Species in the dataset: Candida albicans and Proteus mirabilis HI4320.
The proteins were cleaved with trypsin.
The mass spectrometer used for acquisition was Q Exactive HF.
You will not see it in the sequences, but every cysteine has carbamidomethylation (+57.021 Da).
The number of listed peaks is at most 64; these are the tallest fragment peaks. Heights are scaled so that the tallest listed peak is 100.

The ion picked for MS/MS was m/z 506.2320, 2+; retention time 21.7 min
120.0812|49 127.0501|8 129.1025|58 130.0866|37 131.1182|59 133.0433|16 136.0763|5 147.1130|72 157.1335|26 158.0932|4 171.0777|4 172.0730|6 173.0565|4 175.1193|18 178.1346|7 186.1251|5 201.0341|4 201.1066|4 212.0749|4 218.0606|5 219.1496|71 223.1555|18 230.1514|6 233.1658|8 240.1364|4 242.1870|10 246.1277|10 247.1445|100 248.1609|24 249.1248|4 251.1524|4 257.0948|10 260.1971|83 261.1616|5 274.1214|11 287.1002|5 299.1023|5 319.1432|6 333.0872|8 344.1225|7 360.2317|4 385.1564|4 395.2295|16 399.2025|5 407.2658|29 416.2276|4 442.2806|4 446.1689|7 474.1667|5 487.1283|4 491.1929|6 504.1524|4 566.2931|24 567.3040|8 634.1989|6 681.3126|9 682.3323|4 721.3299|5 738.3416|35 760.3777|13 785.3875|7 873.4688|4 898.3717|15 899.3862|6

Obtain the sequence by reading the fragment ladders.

Precursor neutral mass is 1010.449 Da (m/z 506.2320, charge state 2+).

y series, C-terminal residue first, counted from water plus a proton (19.018):
y1 147.1130: +128.0952 = K
y2 248.1609: +101.0479 = T
y3 395.2295: +147.0686 = F
y5 566.2931: +171.0636 = tentatively G + N, order unknown
y6 681.3126: +115.0195 = D
y7 738.3416: +57.0290 = G
y8 898.3717: +160.0301 = C(+57.02)
Beyond the last y ion, up to the whole peptide (MH+): 113.09 = L/I

b fragments, read from the N-terminus, starting with one proton (1.007):
b2 274.1214: +273.1141 = tentatively C(+57.02) + L/I, or S + W, order unknown
b4 446.1689: +172.0475 = tentatively D + G, order unknown

Sequence with mass gaps: LCGD{171.0636}FTK. Any L could be I.

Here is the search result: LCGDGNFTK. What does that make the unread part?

171.0636 = GN (calculated 171.064)
Its calculated mass is 1010.449 Da, and the precursor gives 1010.449.

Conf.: 99%
Fragment annotation: 147.11 is y1; 248.16 is y2; 395.23 is y3; 566.29 is y5; 681.31 is y6; 738.34 is y7; 898.37 is y8; 274.12 is b2; 446.17 is b4; 129.10 is y1-H2O; 130.09 is y1-NH3; 230.15 is y2-H2O; 246.13 is a2; 287.10 is int(DGN); 333.09 is int(CGD); 344.12 is int(GDGN); 120.08 is immonium F; 133.04 is immonium C(cam)